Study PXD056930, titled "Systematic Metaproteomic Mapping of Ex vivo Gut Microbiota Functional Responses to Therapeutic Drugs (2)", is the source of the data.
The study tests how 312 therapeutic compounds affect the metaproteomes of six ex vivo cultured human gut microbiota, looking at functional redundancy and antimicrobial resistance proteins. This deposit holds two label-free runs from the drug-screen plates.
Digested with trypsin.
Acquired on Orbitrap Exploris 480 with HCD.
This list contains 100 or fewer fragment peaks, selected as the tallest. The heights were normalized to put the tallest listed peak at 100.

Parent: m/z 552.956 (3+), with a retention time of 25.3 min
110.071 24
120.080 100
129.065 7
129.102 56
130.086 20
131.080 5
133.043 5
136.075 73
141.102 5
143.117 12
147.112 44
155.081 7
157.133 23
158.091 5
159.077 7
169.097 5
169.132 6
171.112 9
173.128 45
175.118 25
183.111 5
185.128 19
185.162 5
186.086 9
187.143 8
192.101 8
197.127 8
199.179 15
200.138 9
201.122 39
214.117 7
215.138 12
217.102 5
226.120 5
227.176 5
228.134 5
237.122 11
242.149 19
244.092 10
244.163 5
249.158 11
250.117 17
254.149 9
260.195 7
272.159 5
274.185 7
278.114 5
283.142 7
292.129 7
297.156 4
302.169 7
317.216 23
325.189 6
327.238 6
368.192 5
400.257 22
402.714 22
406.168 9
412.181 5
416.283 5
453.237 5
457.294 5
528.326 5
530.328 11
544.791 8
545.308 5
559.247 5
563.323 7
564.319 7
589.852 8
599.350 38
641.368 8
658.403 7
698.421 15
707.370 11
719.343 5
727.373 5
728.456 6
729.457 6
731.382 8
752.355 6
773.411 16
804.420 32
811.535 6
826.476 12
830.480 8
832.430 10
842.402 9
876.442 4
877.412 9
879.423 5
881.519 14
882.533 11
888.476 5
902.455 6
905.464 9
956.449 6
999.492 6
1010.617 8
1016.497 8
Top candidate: LAGLTGQNEDQNVGIK
Confidence: 0.99
PTMs: none | Monoisotopic mass: 1655.8479 Da | Explained intensity: 21% | Observed mass: 1655.846 Da | Residues whose order the peaks leave open: L1-A2, L4-Q7, D10-Q11
Matched peaks: 147.11: y1, 260.20: y2, 317.22: y3, 416.28: y4, 530.33: y5, 773.41: y7, 902.46: y8, 1016.50: y9, 185.13: b2, 242.15: b3, 129.10: y1-H2O, 130.09: y1-NH3, 157.13: a2